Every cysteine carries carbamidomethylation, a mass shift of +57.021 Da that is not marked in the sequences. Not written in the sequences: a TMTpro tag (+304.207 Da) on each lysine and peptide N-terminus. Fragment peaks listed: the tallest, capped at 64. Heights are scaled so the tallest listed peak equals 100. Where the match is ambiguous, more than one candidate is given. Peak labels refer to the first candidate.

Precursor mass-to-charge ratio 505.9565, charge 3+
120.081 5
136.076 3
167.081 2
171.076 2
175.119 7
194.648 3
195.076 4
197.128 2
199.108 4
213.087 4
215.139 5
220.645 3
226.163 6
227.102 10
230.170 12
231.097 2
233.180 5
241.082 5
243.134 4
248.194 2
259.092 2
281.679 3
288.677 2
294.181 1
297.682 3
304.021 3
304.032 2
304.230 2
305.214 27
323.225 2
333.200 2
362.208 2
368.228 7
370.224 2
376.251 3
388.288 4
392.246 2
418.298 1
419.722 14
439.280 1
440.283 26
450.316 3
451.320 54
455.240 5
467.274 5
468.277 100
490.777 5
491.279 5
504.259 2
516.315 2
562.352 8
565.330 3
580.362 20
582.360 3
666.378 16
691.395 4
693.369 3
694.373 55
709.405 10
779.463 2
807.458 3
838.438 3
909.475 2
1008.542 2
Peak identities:
451.320 → y1
226.163 → y1^2
580.362 → y2
709.405 → y3
468.277 → b1
565.330 → b2
694.373 → b3
807.458 → b4
562.352 → y2-H2O
281.679 → y2-H2O^2
691.395 → y3-H2O
440.283 → a1
666.378 → a3
779.463 → a4
199.108 → internal-PE-CO
215.139 → internal-EI-CO
227.102 → internal-PE
231.097 → internal-EE-CO
241.082 → internal-EE-H2O
243.134 → internal-EI
259.092 → internal-EE
136.076 → imm(Y)
305.214 → tag ion
Peptide matches:
* YPEIEEK (99%)
Chemical formula: C57[13C]14H112N10[15N]4O21
Calculated mass: 1514.8478 Da
Precursor error: -0.1 ppm
Share of listed intensity explained: 72%
Bond coverage: 6 of 6
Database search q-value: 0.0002
Protein's organism: Rattus norvegicus
Residues whose order the peaks leave open: none

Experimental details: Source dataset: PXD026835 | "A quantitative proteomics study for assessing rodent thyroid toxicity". Biological source: Rattus norvegicus. Recorded for this sample: strain: Wistar (RjHan:WI), male; material: liver; fraction: 2. Enzymatic digestion was performed using trypsin. Precursors were fragmented using HCD; instrument: Q Exactive HF.